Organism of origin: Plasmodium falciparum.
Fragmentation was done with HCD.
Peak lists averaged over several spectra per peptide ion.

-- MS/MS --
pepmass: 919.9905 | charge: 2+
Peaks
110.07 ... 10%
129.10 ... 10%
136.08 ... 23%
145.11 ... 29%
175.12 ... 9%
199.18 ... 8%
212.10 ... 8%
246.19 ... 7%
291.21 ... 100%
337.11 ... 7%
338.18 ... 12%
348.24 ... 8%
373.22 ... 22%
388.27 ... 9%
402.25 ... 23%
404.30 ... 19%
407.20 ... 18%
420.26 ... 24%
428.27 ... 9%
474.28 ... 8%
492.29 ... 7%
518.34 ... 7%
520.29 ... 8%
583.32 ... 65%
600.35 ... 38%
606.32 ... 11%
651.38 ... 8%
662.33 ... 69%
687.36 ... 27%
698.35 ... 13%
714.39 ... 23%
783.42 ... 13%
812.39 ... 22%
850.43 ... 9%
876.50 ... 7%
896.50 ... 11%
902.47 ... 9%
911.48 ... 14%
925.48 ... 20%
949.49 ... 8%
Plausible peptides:
1. [+144.1021]-IDNLNSIINDYEK[+144.1021], probability 0.99
Modifications: an iTRAQ 4-plex tag on the N-terminus and an iTRAQ 4-plex tag on K13
Peak assignments: 136.08 Y immonium | 145.11 intact tag | 291.21 y1 | 373.22 b2 | 402.25 y2-H2O | 420.26 y2 | 583.32 y3 | 600.35 b4 | 698.35 y4 | 714.39 b5 | 783.42 b6-H2O | 812.39 y5 | 896.50 b7-H2O | 911.48 p-NH3^2 | 925.48 y6